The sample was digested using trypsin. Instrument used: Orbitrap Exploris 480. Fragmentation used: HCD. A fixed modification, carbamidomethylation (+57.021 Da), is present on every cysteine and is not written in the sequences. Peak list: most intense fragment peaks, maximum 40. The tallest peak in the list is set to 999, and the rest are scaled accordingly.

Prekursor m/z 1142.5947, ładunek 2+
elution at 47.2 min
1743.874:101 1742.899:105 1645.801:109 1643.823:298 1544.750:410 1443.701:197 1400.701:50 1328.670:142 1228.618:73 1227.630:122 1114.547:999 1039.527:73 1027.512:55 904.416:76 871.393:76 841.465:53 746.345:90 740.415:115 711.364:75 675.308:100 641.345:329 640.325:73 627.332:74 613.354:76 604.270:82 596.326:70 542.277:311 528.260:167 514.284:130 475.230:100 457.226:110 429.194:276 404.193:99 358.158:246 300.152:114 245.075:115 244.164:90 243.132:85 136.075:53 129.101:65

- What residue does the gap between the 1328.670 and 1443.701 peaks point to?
  The difference is 115.031, which corresponds to aspartate (D), residue mass 115.027.

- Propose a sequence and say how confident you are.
  - ALDELVVTDTIPLSAAAEACPK (99%)

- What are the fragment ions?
  244.164  y2 +PK
404.193  y3 +C
475.230  y4 +A
604.270  y5 +E
675.308  y6 +A
746.345  y7 +A
904.416  y9 +SA
1114.547  y11 +PL
1227.630  y12 +I
1328.670  y13 +T
1443.701  y14 +D
1544.750  y15 +T
1643.823  y16 +V
1742.899  y17 +V
300.152  b3 +ALD
429.194  b4 +E
542.277  b5 +L
641.345  b6 +V
740.415  b7 +V
841.465  b8 +T
129.101  y1-H2O
1039.527  b10-H2O
514.284  a5
613.354  a6
243.132  internal EL
245.075  internal DE
358.158  internal LDE
457.226  internal DELV

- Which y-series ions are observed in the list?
  y2, y3, y4, y5, y6, y7, y9, y11, y12, y13, y14, y15, y16 and y17.

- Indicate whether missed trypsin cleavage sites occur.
  There are none.